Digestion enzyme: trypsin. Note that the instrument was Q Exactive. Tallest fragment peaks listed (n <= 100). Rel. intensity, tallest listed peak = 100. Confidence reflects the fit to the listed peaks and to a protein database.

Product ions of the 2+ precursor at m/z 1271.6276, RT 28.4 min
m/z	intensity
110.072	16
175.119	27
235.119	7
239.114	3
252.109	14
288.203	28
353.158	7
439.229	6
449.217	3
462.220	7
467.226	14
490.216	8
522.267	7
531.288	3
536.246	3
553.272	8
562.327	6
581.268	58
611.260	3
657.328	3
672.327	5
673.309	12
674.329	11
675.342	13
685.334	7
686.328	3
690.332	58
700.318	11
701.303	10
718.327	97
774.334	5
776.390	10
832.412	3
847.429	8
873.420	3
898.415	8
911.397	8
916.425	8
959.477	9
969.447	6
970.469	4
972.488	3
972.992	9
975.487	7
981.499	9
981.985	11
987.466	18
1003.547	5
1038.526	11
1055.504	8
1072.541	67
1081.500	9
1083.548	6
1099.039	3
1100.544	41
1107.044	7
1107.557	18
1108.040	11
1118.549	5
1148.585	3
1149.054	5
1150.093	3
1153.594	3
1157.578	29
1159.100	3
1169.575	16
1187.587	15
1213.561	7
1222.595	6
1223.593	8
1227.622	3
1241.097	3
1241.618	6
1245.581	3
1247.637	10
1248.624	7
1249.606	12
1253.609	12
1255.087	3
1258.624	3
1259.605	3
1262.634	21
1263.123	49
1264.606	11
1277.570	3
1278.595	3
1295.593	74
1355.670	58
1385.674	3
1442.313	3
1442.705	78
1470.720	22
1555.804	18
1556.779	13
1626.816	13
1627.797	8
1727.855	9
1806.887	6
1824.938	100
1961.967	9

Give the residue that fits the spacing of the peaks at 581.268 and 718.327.
The observed gap, 137.059, agrees with the residue mass of histidine (H), 137.059.

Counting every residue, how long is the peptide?
A total of 25 residues.

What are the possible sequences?
VETHNHPTAISPWPGAATGSGGEIR, 0.99

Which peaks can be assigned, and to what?
175.119 y1, 288.203 y2, 531.288 y5, 675.342 y7, 776.390 y8, 847.429 y9, 975.487 y11, 1072.541 y12, 1258.624 y13, 1355.670 y14, 1442.705 y15, 1555.804 y16, 1626.816 y17, 1727.855 y18, 1824.938 y19, 1961.967 y20, 981.499 y20^2+, 1038.526 y21^2+, 1107.044 y22^2+, 1157.578 y23^2+, 467.226 b4, 581.268 b5, 718.327 b6, 916.425 b8, 987.466 b9, 1100.544 b10, 1187.587 b11, 1470.720 b13, 657.328 y7-H2O, 1055.504 y12-NH3, 1806.887 y19-H2O, 972.488 y20-H2O^2+, 972.992 y20-NH3^2+, 1148.585 y23-H2O^2+, 1149.054 y23-NH3^2+, 1213.561 y24-NH3^2+, 449.217 b4-H2O, 700.318 b6-H2O, 701.303 b6-NH3, 898.415 b8-H2O, 969.447 b9-H2O, 1169.575 b11-H2O, 439.229 a4, 553.272 a5, 690.332 a6, 959.477 a9, 1262.634 parent-H2O^2+, 1263.123 parent-NH3^2+, 235.119 int. HP, 239.114 int. TH, 252.109 int. HN, 353.158 int. THN, 490.216 int. THNH, 110.072 immonium H

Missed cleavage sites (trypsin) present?
No missed cleavages.

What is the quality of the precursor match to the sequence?
Calc. m/z 1271.6253, error +1.8 ppm.